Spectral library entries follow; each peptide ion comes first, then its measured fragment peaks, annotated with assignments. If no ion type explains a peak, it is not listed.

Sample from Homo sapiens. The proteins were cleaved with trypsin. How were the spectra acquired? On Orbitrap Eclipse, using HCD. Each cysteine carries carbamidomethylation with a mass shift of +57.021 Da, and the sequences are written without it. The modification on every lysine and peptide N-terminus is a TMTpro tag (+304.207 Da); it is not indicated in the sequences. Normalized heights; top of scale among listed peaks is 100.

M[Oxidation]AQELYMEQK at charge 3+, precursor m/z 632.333
136.075 : 55 <imm Y>; 200.102 : 7 <AQ internal>; 233.094 : 6 <ME-CO internal>; 240.097 : 7 <QE-H2O internal>; 258.107 : 5 <QE internal>; 261.089 : 9 <ME internal>; 267.115 : 12 <YM-CO internal>; 281.678 : 10 <y2-NH3²⁺>; 295.110 : 5 <YM internal>; 305.213 : 16 <whole tag>;
451.318 : 80 <y1>; 452.248 : 38 <b1>; 523.285 : 25 <b2>; 561.366 : 7 <y2-H2O>; 562.350 : 20 <y2-NH3>; 579.376 : 40 <y2>; 587.345 : 6 <b3-CH4SO>; 651.343 : 21 <b3>; 690.409 : 12 <y3-H2O>; 691.392 : 4 <y3-NH3>;
708.419 : 35 <y3>; 716.387 : 26 <b4-CH4SO>; 752.390 : 6 <a4>; 780.386 : 100 <b4>; 829.472 : 22 <b5-CH4SO>; 839.459 : 26 <y4>; 865.474 : 6 <a5>; 893.469 : 66 <b5>; 992.533 : 10 <b6-CH4SO>; 1002.521 : 9 <y5>;
1028.534 : 4 <a6>; 1056.533 : 17 <b6>
P(correct): 0.99

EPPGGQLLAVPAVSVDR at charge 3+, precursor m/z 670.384
141.102 : 8 <PA-CO internal>; 169.097 : 17 <PA internal>; 175.119 : 35 <y1>; 186.087 : 8 <GQ internal>; 227.175 : 5 <LL internal>; 268.165 : 13 <AVP internal>; 273.119 : 5 <y2-NH3>; 305.214 : 12 <whole tag>; 340.161 : 10 <PGGQ internal>; 355.197 : 7 <PAVS internal>;
406.262 : 7 <a1>; 434.257 : 100 <b1>; 437.214 : 41 <PPGGQ internal>; 476.246 : 7 <y4>; 531.310 : 33 <b2>; 550.299 : 6 <PPGGQL internal>; 575.314 : 10 <y5>; 646.351 : 8 <y6>; 685.383 : 16 <b4>; 726.378 : 6 <y7-NH3>;
742.405 : 16 <b5>; 743.404 : 94 <y7>; 842.471 : 23 <y8>; 870.462 : 62 <b6>; 913.508 : 40 <y9>; 983.546 : 16 <b7>; 1026.592 : 17 <y10>
P(correct): 0.99

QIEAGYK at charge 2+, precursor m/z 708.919
305.213 : 51 <whole tag>; 405.277 : 31 <a1>; 433.272 : 100 <b1>; 451.318 : 93 <y1>; 518.361 : 17 <a2>; 546.356 : 39 <b2>; 614.381 : 24 <y2>; 647.403 : 7 <a3>; 671.402 : 53 <y3>; 675.397 : 65 <b3>;
742.439 : 62 <y4>; 746.434 : 38 <b4>; 803.456 : 43 <b5>; 853.472 : 12 <y5-H2O>; 871.481 : 44 <y5>; 938.522 : 21 <a6>; 966.518 : 29 <b6>; 984.564 : 32 <y6>
P(correct): 0.99

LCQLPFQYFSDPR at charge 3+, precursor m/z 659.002
120.080 : 30 <imm F>; 136.075 : 13 <imm Y>; 175.118 : 16 <y1>; 255.144 : 8 <y2-NH3>; 272.171 : 100 <y2>; 305.213 : 23 <whole tag>; 373.186 : 8 <PFQ internal>; 390.302 : 8 <a1>; 418.297 : 40 <b1>; 578.328 : 17 <b2>;
706.385 : 40 <b3>; 784.358 : 5 <y6>; 819.468 : 19 <b4>; 1156.537 : 14 <y9>
P(correct): 0.98